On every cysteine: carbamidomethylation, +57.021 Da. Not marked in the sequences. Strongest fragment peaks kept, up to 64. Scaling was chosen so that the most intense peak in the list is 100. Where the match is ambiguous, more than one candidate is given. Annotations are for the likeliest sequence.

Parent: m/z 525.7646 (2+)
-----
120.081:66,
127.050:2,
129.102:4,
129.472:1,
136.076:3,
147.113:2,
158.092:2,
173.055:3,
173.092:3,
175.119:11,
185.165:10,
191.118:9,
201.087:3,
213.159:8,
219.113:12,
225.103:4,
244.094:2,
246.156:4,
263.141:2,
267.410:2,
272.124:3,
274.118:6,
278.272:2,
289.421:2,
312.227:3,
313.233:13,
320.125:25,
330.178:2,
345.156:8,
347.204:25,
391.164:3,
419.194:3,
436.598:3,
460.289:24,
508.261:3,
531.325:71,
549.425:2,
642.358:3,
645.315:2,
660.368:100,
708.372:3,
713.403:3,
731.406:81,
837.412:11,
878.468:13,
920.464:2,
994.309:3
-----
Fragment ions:
175.119 → y1 +R
246.156 → y2 +A
347.204 → y3 +T
460.289 → y4 +I
531.325 → y5 +A
660.368 → y6 +E
731.406 → y7 +A
878.468 → y8 +F
173.055 → b2 +GD
320.125 → b3 +F
391.164 → b4 +A
158.092 → y1-17
330.178 → y3-17
642.358 → y6-18
173.092 → internal-TA
191.118 → internal-FA-28
201.087 → internal-AE
219.113 → internal-FA
272.124 → internal-AEA
419.194 → internal-FAEA
120.081 → immonium F
Peptide matches: {"GDFAEAITAR": "99%"}
Mods: none
Chemical formula: C45H71N13O16
Precursor error: +0.5 ppm
Intensity explained: 82%
Bond coverage: 8 of 9
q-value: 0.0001
Neutral mass: 1049.515 Da

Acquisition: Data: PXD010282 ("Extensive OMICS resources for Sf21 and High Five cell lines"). The study covers Spodoptera frugiperda and Trichoplusia ni. Experimental condition: strain: High Five; material: cells; extract: tryptic peptides, high pH reversed-phase prefractionated; method: MaxQuant Andromeda peak list, HCD FTMS. Protease for the digest: trypsin. The peak lists were processed by MaxQuant, which moves fragments of known charge to their 1+ m/z.